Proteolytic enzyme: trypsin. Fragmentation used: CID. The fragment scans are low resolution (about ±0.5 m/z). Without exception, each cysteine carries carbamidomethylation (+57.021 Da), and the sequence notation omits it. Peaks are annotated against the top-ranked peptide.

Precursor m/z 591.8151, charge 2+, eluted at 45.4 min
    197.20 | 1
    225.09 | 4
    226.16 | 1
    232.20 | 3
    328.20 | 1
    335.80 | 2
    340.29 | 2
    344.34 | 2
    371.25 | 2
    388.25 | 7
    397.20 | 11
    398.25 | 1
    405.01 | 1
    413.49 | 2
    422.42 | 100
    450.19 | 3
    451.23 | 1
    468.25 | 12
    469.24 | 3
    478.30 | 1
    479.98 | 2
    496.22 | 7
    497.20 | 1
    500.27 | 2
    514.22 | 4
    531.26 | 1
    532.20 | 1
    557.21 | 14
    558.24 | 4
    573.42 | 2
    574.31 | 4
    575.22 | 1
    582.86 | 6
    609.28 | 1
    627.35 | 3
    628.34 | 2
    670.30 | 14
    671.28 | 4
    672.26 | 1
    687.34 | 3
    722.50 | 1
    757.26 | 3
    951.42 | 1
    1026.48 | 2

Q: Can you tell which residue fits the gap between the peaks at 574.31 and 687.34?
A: The match is leucine or isoleucine (L/I): gap 113.03, residue mass 113.08.

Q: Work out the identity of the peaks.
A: 232.20 (y2 +GR), 388.25 (y3 +R), 574.31 (y5 +GE), 687.34 (y6 +L), 344.34 (y6++), 422.42 (y8++ +GV), 225.09 (b2 +(pyro)-QL), 397.20 (b4 +DG), 496.22 (b5 +V), 609.28 (b6 +L), 557.21 (y5-NH3), 670.30 (y6-NH3), 468.25 (a5), 582.86 (parent-H2O++), 398.25 (b4 iso1), 497.20 (b5 iso1), 558.24 (y5-NH3 iso1), 575.22 (y5 iso1), 671.28 (y6-NH3 iso1)

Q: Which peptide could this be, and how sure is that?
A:
#1 (pyro)-QLDGVLGERGR, probability 0.99

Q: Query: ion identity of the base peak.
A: The peak at m/z 422.42 belongs to y8++, i.e. the last 8 residues (GVLGERGR), charge 2+.

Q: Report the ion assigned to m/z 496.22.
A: At m/z 496.22 the ion is b5, which denotes the first 5 residues (QLDGV), charge 1+.